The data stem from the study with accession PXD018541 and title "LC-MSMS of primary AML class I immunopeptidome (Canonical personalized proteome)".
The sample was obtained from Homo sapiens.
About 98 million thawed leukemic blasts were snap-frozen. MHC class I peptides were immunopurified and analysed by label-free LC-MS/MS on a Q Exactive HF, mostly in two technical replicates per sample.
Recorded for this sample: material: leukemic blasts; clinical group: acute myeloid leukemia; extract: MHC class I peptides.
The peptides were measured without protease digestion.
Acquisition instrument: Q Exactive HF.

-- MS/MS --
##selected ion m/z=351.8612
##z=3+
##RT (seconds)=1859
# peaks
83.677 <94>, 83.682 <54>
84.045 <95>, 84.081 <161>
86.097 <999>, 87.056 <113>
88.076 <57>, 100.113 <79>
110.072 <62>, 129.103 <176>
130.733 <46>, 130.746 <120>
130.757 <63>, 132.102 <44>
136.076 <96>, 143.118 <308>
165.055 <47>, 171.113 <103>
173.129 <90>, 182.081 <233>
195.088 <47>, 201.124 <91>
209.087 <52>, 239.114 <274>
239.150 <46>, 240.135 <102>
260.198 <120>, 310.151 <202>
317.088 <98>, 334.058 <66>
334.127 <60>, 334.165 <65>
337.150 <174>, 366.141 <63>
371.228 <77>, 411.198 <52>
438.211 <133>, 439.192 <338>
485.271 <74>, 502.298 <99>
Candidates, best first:
1. THAEINQKL [very strong]
PTMs: none
Calculated mass: 1052.5615 Da
Precursor error: +0.3 ppm
Explained intensity: 51%
Bonds covered: 6 of 8
Organism: Homo sapiens
Observed mass: 1052.562 Da
Order not shown by the fragments: T1-H2, N6-Q7
Peak annotations:
84.045  immonium E-H2O
84.081  immonium K-NH3
86.097  immonium L/I
87.056  immonium N
110.072  immonium H
132.102  y1
239.114  b2
260.198  y2
310.151  b3
371.228  y3-NH3
411.198  a4
439.192  b4
485.271  y4-NH3
502.298  y4